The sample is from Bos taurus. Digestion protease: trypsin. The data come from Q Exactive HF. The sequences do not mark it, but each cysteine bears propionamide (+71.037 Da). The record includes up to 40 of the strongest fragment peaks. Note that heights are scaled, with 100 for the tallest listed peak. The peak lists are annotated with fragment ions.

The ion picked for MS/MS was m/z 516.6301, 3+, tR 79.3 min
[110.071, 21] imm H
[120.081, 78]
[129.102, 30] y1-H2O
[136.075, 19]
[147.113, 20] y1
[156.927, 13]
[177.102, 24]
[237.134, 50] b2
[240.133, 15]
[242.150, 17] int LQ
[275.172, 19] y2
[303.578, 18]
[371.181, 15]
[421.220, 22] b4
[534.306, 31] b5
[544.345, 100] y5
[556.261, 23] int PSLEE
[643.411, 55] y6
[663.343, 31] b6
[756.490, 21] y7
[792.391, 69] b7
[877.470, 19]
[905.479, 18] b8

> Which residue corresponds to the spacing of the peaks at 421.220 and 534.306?
Gap 113.086: leucine or isoleucine (L/I), residue mass 113.084.

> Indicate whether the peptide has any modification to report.
The answer is no.

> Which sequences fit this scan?
HVPSLEELVGVLQK
Confidence in the match: confident, 99%